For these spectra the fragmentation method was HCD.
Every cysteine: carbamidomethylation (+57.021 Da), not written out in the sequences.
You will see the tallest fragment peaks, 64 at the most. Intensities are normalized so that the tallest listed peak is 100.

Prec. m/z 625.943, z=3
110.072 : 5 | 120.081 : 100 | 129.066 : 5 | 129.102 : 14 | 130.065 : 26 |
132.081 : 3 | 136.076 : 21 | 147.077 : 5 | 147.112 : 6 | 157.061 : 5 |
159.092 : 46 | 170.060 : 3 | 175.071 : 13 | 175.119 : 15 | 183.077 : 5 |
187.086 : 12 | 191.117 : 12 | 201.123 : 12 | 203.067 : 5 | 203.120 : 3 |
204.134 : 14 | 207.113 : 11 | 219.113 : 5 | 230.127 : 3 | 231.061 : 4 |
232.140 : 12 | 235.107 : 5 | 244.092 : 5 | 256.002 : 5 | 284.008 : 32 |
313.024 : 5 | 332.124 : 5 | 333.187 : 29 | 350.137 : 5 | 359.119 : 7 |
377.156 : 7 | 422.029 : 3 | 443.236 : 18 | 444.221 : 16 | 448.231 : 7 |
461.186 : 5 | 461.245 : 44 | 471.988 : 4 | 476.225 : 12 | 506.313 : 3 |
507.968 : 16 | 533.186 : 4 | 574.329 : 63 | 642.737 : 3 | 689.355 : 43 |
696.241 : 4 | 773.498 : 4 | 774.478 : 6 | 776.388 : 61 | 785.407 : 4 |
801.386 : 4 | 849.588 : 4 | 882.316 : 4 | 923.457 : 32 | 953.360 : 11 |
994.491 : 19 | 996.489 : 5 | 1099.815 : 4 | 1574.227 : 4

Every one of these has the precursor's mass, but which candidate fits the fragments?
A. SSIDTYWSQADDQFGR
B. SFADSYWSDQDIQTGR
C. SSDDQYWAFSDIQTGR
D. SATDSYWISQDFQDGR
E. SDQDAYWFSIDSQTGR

Which one? C, SSDDQYWAFSDIQTGR. b and y ion matches: 3 for A, 7 for B, 14 for C, 2 for D and 6 for E.

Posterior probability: 0.99
Assignments:
| m/z | ion |
|---|---|
| 120.081 | immonium F |
| 574.329 | y5 |
| 776.388 | y7 |
| 159.092 | immonium W |
| 461.245 | y4 |
| 689.355 | y6 |
| 923.457 | y8 |
| 333.187 | y3 |
| 136.076 | immonium Y |
| 994.491 | y9 |
| 443.236 | y4-H2O |
| 444.221 | y4-NH3 |
| 175.119 | y1 |
| 175.071 | b2 |
| 232.140 | y2 |
| 191.117 | internal AF-CO |
| 207.113 | internal FS-CO |
| 953.360 | b8 |
| 359.119 | internal DDQ |
| 147.077 | a2 |
| 157.061 | b2-H2O |
| 244.092 | internal DQ |
| 219.113 | internal AF |
| 235.107 | internal FS |
| 203.067 | internal SD |
| 882.316 | b7 |
| 696.241 | b6 |
| 231.061 | internal DD |
| 533.186 | b5 |